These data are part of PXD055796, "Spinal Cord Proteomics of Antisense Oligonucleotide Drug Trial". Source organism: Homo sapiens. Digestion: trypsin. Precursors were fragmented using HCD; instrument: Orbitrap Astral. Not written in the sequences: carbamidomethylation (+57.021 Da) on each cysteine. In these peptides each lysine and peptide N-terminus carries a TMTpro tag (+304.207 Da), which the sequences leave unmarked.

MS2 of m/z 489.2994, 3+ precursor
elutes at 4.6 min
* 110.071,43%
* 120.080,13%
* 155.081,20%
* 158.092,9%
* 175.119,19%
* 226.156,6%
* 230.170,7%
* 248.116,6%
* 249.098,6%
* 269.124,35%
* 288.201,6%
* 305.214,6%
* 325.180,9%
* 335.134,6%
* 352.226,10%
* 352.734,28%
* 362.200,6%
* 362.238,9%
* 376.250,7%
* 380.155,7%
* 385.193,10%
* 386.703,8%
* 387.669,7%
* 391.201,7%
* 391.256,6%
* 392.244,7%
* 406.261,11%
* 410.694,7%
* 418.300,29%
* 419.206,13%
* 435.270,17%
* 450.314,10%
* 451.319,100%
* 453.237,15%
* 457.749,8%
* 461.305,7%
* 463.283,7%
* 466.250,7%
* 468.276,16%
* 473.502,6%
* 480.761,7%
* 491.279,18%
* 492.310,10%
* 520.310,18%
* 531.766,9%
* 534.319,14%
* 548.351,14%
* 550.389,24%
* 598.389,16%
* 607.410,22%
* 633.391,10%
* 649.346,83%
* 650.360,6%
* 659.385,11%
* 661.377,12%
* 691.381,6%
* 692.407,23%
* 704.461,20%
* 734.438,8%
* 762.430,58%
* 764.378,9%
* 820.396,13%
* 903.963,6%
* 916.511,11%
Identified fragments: 451.319 y1, 550.389 y2, 607.410 y3, 704.461 y4, 352.734 y4^2, 406.261 b1, 534.319 b2, 649.346 b3, 762.430 b4, 916.511 b6, 734.438 a4, 305.214 intact tag
Likeliest peptide: TQDLPGVK, near certain
Modifications: only the fixed ones; Intensity explained: 39%; Bond coverage: 7 of 7; Protein match: Small ribosomal subunit protein uS12m (MRPS12, O15235); Protein positions: 115-122; Organism: Homo sapiens; Observed mass: 1464.876 Da; Order taken from the database: none